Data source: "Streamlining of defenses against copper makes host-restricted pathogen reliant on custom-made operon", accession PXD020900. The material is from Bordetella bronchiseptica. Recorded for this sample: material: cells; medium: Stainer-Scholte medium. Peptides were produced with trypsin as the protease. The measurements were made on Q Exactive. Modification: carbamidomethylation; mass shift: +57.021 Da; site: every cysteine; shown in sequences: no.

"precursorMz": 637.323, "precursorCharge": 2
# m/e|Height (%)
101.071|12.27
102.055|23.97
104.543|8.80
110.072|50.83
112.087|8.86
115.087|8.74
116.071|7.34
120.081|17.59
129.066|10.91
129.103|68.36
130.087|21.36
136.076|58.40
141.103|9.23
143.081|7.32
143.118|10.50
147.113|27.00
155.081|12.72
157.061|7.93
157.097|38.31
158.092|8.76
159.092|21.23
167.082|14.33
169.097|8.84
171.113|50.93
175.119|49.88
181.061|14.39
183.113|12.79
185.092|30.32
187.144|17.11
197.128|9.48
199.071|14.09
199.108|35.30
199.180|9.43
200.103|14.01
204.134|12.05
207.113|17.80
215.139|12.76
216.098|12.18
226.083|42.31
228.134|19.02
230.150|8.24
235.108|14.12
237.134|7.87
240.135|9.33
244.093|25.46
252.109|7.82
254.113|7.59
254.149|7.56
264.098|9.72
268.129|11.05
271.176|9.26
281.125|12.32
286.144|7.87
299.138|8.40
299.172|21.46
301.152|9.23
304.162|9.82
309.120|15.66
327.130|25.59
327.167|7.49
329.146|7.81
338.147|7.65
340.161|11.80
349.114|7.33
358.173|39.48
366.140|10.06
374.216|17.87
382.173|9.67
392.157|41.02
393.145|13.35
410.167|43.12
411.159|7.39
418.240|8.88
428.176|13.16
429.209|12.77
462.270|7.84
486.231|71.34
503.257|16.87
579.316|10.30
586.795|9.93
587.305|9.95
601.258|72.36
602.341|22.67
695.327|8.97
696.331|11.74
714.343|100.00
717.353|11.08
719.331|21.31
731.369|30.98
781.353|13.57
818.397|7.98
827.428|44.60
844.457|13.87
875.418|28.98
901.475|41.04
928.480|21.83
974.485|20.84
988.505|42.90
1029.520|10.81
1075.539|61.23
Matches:
1. TPSSGLEVEAQR: confident, 99%
Calculated mass: 1272.6310 Da
Share of listed intensity explained: 33%
Bond coverage: 9 of 11
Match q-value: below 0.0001
Protein: histidine kinase (L490_2335, A0ABR4RHF2)
Location: 175-186
Protein's organism: Bordetella bronchiseptica
Precursor neutral mass: 1272.631 Da
Labelled peaks:
* 175.12 = y(1)+ +R
* 374.22 = y(3)+ +AQ
* 503.26 = y(4)+ +E
* 731.37 = y(6)+ +EV
* 844.46 = y(7)+ +L
* 901.48 = y(8)+ +G
* 988.51 = y(9)+ +S
* 1075.54 = y(10)+ +S
* 586.80 = y(11)++ +P
* 199.11 = b(2)+ +TP
* 286.14 = b(3)+ +S
* 158.09 = y(1)-NH3+
* 486.23 = y(4)-NH3+
* 714.34 = y(6)-NH3+
* 827.43 = y(7)-NH3+
* 268.13 = b(3)-H2O+
* 171.11 = a(2)+
* 329.15 = int(EAQ)
* 101.07 = imm Q
* 102.06 = imm E
* 112.09 = imm R-NH3